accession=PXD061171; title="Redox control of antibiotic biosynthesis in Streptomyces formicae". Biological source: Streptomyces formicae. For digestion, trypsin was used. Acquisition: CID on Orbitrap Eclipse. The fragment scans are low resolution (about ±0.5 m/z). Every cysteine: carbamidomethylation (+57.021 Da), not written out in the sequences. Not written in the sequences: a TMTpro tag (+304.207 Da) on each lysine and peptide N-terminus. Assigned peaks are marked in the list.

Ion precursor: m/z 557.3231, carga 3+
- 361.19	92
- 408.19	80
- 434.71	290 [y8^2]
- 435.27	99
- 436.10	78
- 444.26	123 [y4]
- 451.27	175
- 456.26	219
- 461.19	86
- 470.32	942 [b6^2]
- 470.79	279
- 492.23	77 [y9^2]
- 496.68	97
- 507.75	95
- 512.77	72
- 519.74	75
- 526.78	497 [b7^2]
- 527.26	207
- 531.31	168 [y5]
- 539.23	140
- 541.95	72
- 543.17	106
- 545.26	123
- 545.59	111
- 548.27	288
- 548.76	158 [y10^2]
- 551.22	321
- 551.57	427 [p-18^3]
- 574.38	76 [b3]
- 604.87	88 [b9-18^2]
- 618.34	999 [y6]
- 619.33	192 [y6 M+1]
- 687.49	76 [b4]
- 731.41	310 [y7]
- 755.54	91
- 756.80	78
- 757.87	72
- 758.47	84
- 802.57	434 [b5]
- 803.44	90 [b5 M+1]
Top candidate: VAVLDHISSPTAR
Estimated confidence: 99%
Next best: none
Modifications: only the fixed ones
Theoretical neutral mass: 1668.9484 Da
Explained intensity: 61%
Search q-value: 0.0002
Taxon: Streptomyces formicae
Measured neutral mass: 1668.947 Da